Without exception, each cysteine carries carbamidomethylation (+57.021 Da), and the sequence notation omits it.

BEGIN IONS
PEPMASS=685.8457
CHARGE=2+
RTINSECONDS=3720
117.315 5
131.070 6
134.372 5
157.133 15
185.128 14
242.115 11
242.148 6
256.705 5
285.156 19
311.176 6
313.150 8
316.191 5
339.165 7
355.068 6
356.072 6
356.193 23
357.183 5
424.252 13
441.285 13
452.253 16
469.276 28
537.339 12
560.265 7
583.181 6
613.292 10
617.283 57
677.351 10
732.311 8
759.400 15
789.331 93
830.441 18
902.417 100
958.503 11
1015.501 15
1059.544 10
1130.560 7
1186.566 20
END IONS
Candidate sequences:
* ALGNIIGDGPQCR - 0.99
Modified residues: only the fixed ones; Elemental formula: C56H95N19O19S; Calculated mass: 1369.6772 Da; Precursor error: -0.3 ppm; Share of listed intensity explained: 71%; Bond coverage: 8 of 12; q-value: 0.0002; Measured neutral mass: 1369.677 Da; Stretches of unproven order: A1-L2, P10-R13
Matched peaks: 902.417 y8; 789.331 y7; 617.283 y5; 469.276 b5; 356.193 b4; 1186.566 y11; 285.156 LGN internal; 452.253 b5-NH3; 1015.501 y9; 157.133 a2; 185.128 b2; 441.285 a5; 732.311 y6; 560.265 y4; 339.165 b4-NH3; 242.148 b3

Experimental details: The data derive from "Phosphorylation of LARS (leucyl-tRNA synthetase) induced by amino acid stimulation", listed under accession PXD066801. Material from Homo sapiens was analysed. Sample conditions: strain: HEK293T; material: cells; genotype: overexpression of FLAG-tagged LARS; extract: anti-FLAG affinity purification, in-gel digest of LARS band. The digesting enzyme was trypsin. Instrument of acquisition: Orbitrap Eclipse.